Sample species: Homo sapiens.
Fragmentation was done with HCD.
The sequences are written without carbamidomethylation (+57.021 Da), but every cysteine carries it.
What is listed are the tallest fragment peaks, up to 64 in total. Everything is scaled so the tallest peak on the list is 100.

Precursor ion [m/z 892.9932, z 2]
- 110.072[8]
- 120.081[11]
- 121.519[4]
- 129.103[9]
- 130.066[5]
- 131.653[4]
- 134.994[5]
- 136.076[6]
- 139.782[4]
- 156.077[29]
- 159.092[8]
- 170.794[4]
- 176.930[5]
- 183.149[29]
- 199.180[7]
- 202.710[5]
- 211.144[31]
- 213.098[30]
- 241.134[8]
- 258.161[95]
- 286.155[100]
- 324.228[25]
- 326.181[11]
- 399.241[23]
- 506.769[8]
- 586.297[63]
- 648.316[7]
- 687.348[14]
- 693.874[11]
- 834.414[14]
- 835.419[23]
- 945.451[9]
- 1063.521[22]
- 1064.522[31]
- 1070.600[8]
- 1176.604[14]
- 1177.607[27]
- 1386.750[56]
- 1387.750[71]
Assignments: b2 at 286.155; a2 at 258.161; y12 iso1 at 1387.750; y5 at 586.297; y12 at 1386.750; internal LP at 211.144; y2 at 213.098; y1 at 156.077; internal LP-CO at 183.149; internal LPI at 324.228; b3 at 399.241; y9 at 1063.521; y7 at 834.414; y10 at 1176.604; y6 at 687.348; Imm-F at 120.081; y3 at 326.181; y12^2 at 693.874; y8-NH3 at 945.451; Imm-W at 159.092; Imm-H at 110.072; Imm-Y at 136.076
Plausible peptides:
1. WVLPILTQFTPYLGH	confident
Matched intensity: 81%
Residues whose order the peaks leave open: W1-V2, P4-I5, T7-Q8, P11-Y12